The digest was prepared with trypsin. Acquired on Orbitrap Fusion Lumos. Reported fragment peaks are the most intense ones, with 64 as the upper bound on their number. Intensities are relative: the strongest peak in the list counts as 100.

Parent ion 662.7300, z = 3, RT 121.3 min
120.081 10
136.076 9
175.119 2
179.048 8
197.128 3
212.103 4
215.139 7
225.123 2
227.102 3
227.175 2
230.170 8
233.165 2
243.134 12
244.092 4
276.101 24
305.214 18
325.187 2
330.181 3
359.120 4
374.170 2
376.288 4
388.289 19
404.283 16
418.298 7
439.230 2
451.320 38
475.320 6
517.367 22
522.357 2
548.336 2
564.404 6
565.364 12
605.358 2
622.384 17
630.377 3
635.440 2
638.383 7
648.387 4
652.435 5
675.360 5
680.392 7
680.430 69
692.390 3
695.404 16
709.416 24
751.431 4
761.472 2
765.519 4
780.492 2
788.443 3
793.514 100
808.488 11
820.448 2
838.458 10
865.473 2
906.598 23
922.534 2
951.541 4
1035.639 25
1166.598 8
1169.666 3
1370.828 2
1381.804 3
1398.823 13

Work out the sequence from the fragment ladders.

The precursor appears at m/z 662.7300 with charge 3+; its neutral mass is 1985.168 Da.

The y ladder begins at 19.018 (water plus a proton) and is read from the C-terminus:
y1 451.320: +432.302 = K(+304.21)
y2 565.364: +114.044 = N
y3 622.384: +57.020 = G
y4 709.416: +87.032 = S
y5 838.458: +129.042 = E
y6 951.541: +113.083 = L/I
Taking the last y ion from MH+ leaves 1034.63 = unidentified residues

The b-ion series, read from the N-terminus, with a start of 1.007 (one proton):
b1 404.283: +403.276 = V with the terminal +304.21
b2 517.367: +113.084 = L/I
b3 680.430: +163.063 = Y
b4 793.514: +113.084 = L/I
b5 906.598: +113.084 = L/I
b6 1035.639: +129.041 = E

The match is the peptide (+304.21)-VLYLLELESGNK(+304.21). Its calculated mass is 1985.169 Da. The steps do not tell L from I, so the letters chosen there are not shown by the ladders.

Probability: 99%
Labelled peaks: 136.08 (immonium Y), 215.14 (int(LE-CO)), 225.12 (int(LE-H2O)), 227.18 (int(LL)), 243.13 (int(LE)), 305.21 (intact tag), 376.29 (a1), 404.28 (b1), 451.32 (y1), 517.37 (b2), 548.34 (y2-NH3), 565.36 (y2), 605.36 (y3-NH3), 622.38 (y3), 652.44 (a3), 680.43 (b3), 692.39 (y4-NH3), 709.42 (y4), 765.52 (a4), 793.51 (b4), 820.45 (y5-H2O), 838.46 (y5), 906.60 (b5), 951.54 (y6), 1035.64 (b6)